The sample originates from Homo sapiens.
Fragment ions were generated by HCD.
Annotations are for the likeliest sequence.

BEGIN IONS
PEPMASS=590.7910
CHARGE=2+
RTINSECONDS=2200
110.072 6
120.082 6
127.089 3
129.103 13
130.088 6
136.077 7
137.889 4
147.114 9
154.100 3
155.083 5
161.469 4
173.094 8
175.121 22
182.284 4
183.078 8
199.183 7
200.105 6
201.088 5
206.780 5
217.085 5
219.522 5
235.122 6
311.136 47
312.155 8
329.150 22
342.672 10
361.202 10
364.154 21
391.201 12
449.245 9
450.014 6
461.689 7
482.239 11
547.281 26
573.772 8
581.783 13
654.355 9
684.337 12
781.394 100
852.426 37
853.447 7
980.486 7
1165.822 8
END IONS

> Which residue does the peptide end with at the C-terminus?
That is arginine (R).

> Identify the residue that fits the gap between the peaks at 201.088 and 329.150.
Gap of 128.062 observed, consistent with residue mass 128.059 for glutamine (Q).

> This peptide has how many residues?
9 residues in total.

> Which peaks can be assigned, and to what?
immonium H = 110.072; a2 = 173.094; y1 = 175.121; b2-H2O = 183.078; internal-AQ = 200.105; b2 = 201.088; internal-PH = 235.122; b3-H2O = 311.136; b3 = 329.150; y4 2+ = 342.672; y2 = 361.202; y5 2+ = 391.201; y7-NH3 2+ = 482.239; y3 = 547.281; precursor-H2O 2+ = 581.783; y4 = 684.337; y5 = 781.394; y6 = 852.426; y7 = 980.486

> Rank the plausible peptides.
EAQAPHWWR
Conf.: near certain
Alternative assignments: none close

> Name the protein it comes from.
Large ribosomal subunit protein mL38 (MRPL38, Q96DV4), residues 64 to 72.

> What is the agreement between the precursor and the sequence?
The theoretical value, m/z 590.7860, yields a relative error of +8.5 ppm.

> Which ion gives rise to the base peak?
The peak at m/z 781.394 is y5: the last 5 residues (PHWWR), charge 1+.

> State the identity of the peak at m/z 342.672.
m/z 342.672 is due to y4 2+, that is, the last 4 residues (HWWR), charge 2+.